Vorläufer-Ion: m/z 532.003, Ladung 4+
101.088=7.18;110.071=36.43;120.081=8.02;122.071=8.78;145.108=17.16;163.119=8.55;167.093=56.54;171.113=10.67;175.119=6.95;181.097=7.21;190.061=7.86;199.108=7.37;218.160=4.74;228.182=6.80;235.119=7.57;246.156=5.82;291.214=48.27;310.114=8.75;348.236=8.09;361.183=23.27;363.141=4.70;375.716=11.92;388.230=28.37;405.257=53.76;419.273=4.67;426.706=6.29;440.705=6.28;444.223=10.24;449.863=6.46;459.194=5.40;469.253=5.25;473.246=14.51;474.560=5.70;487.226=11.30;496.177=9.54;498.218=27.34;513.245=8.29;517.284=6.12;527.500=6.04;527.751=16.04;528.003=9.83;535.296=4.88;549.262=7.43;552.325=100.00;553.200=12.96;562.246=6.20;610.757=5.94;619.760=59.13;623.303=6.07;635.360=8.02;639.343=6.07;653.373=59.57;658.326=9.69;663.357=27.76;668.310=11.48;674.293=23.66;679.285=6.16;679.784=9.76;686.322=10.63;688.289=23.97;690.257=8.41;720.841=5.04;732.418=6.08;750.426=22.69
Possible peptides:
1. [+144.1021]-TDTSHH[+57.0215]DQDHPTFNK[+144.1021] (confidence 0.90)
Mods: an iTRAQ 4-plex tag on the N-terminus, carbamidomethylation on H6 and an iTRAQ 4-plex tag on K15
Theoretical neutral mass: 2123.9864 Da
Intensity explained: 74%
Backbone bonds with an ion: 13 of 14
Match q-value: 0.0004
Neutral mass: 2123.983 Da
Peak labels:
101.088=7.18 ?;110.071=36.43 imm H;120.081=8.02 imm F;122.071=8.78 ?;145.108=17.16 tag ion;163.119=8.55 ?;167.093=56.54 ?;171.113=10.67 internal PT-CO;175.119=6.95 ?;181.097=7.21 internal PT-H2O;190.061=7.86 ?;199.108=7.37 internal PT;218.160=4.74 a1;228.182=6.80 ?;235.119=7.57 internal HP;246.156=5.82 b1;291.214=48.27 y1;310.114=8.75 internal H[+57.0215]D;348.236=8.09 ?;361.183=23.27 b2;363.141=4.70 ?;375.716=11.92 y5 2+;388.230=28.37 y2-NH3;405.257=53.76 y2;419.273=4.67 ?;426.706=6.29 ?;440.705=6.28 b6 2+;444.223=10.24 b3-H2O;449.863=6.46 ?;459.194=5.40 b10 3+;469.253=5.25 ?;473.246=14.51 ?;474.560=5.70 ?;487.226=11.30 ?;496.177=9.54 internal DQDH;498.218=27.34 b7 2+;513.245=8.29 ?;517.284=6.12 ?;527.500=6.04 precursor-H2O 4+;527.751=16.04 precursor-NH3 4+;528.003=9.83 precursor-NH3 4+ isotope;535.296=4.88 y3-NH3;549.262=7.43 b4;552.325=100.00 y3;553.200=12.96 internal H[+57.0215]DQD;562.246=6.20 b8 2+;610.757=5.94 b9-H2O 2+;619.760=59.13 b9 2+;623.303=6.07 y9 2+;635.360=8.02 y4-H2O;639.343=6.07 ?;653.373=59.57 y4;658.326=9.69 a5;663.357=27.76 ?;668.310=11.48 b5-H2O;674.293=23.66 ?;679.285=6.16 b10-H2O 2+;679.784=9.76 b10-H2O 2+ isotope;686.322=10.63 b5;688.289=23.97 b10 2+;690.257=8.41 ?;720.841=5.04 ?;732.418=6.08 y5-H2O;750.426=22.69 y5

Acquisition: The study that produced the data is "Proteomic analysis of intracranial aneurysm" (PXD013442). Sampled organism(s): Homo sapiens. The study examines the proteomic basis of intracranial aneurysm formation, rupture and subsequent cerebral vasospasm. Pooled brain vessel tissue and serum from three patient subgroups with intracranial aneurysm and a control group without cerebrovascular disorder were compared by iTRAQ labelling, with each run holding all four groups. Conditions of this sample: material: brain vessel tissue; groups in itraq mix: control and three intracranial aneurysm subgroups (pooled). Protein cleavage by trypsin. Instrument: LTQ Orbitrap (fragmentation by HCD).